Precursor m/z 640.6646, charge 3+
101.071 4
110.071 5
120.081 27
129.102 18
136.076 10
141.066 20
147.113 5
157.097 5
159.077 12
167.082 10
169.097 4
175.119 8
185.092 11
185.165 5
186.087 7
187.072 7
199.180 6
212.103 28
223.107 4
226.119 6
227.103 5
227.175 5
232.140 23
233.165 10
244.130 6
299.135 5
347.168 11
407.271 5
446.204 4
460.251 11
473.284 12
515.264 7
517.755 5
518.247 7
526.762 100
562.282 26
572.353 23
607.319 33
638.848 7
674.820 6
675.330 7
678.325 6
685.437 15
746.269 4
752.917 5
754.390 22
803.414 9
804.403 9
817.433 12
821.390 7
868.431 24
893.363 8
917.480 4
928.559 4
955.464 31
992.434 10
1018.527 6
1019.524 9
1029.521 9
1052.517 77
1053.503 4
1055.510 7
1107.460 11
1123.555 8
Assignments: y1 at 175.119 | y4 at 473.284 | y5 at 572.353 | y6 at 685.437 | y7++ at 407.271 | y8 at 928.559 | b7 at 893.363 | b8 at 992.434 | b9 at 1107.460 | b11++ at 674.820 | imm. F at 120.081
Proposed peptide: EERDSEFVDKLVAINR (90%)
Molecular formula: C82H134N24O29 | Bonds covered: 7 of 15

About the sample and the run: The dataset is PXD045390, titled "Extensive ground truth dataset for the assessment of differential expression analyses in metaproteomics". The digestion used trypsin. Run on Orbitrap Exploris 480, fragmented with HCD.